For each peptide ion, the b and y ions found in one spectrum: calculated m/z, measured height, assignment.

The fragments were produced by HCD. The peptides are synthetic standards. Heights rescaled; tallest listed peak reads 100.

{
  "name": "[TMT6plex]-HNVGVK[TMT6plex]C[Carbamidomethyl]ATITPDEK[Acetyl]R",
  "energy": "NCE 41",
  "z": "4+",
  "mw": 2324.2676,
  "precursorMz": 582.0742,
  "mz": [175.1190, 184.1182, 241.1397, 290.6739, 319.1846, 343.6770, 345.2245, 365.2343, 367.2291, 368.7188, 394.2009, 418.5778, 442.2568, 474.2671, 481.2720, 501.2667, 547.3478, 580.3405, 589.2940, 627.3631, 637.3619, 662.8817, 686.3468, 713.4055, 736.4304, 769.9475, 787.3945, 795.4296, 873.4745, 900.4785, 1001.5262, 1072.5634],
  "intensity": [31, 5, 67, 36, 60, 42, 51, 31, 56, 6, 4, 11, 2, 54, 52, 1, 56, 15, 36, 18, 27, 23, 100, 22, 5, 3, 21, 2, 1, 8, 4, 1],
  "annotation": ["y(1)", "b(1)^2", "b(2)^2", "b(3)^2", "b(4)^2", "y(5)^2", "y(2)", "b(6)^3", "b(1)", "b(5)^2", "y(6)^2", "b(7)^3", "b(8)^3", "y(3)", "b(2)", "y(8)^2", "b(6)^2", "b(3)", "y(4)", "b(7)^2", "b(4)", "b(8)^2", "y(5)", "b(9)^2", "b(5)", "b(10)^2", "y(6)", "y(11)^2", "y(13)^2", "y(7)", "y(8)", "y(9)"]
}

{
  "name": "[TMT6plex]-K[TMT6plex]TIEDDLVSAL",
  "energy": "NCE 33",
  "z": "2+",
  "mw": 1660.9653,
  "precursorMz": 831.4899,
  "mz": [132.1019, 203.1390, 290.1711, 389.2395, 523.3184, 580.8318, 587.4281, 637.3738, 686.9080, 730.4241, 765.9426, 930.6024, 1045.6294, 1160.6564, 1273.7404, 1372.8088],
  "intensity": [3, 5, 4, 2, 20, 99, 2, 100, 88, 53, 16, 1, 2, 6, 8, 6],
  "annotation": ["y(1)", "y(2)", "y(3)", "y(4)", "b(5)^2", "b(6)^2", "b(1)", "b(7)^2", "b(8)^2", "b(9)^2", "b(10)^2", "b(4)", "b(5)", "b(6)", "b(7)", "b(8)"]
}

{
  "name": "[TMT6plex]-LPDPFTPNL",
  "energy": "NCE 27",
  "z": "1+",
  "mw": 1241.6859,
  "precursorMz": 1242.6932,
  "mz": [343.1976, 343.2543, 440.3070, 444.2453, 555.3340, 652.3867, 688.3665, 799.4551, 1111.5985],
  "intensity": [7, 17, 2, 3, 100, 1, 11, 12, 4],
  "annotation": ["y(3)", "b(1)", "b(2)", "y(4)", "b(3)", "b(4)", "y(6)", "b(5)", "b(8)"]
}